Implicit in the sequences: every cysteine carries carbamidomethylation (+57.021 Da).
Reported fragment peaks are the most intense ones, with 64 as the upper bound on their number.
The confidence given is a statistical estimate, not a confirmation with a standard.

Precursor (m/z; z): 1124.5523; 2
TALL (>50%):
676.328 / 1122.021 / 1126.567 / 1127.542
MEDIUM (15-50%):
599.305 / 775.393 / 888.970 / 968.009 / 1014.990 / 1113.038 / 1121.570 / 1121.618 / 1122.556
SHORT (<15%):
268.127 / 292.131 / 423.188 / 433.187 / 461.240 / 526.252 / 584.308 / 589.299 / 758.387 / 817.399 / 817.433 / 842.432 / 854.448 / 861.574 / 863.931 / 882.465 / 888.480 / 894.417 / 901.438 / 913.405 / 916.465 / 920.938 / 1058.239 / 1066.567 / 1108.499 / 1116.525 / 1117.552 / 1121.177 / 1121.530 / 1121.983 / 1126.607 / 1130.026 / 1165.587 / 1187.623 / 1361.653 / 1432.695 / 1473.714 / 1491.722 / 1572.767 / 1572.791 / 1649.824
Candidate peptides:
- VDEALAAFDEGEILVSQANEK | 0.90
Molecular formula: C97H154N24O37; Monoisotopic mass: 2247.0907 Da; Error: -0.3 ppm; Share of listed intensity explained: 17%; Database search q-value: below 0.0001
Annotation:
| m/z | ion |
|---|---|
| 461.240 | y4 |
| 589.299 | y5 |
| 599.305 | b6 |
| 676.328 | y6 |
| 775.393 | y7 |
| 817.399 | b8 |
| 888.480 | y8 |
| 1187.623 | y11 |
| 1473.714 | b14 |
| 1572.791 | b15 |
| 1649.824 | y15 |

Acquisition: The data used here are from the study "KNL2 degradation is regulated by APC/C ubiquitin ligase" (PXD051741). The analysed material came from Arabidopsis thaliana. Recorded for this sample: extract: IgG bead affinity purification, in-gel tryptic digest. enzyme=trypsin. Acquisition was done on maXis.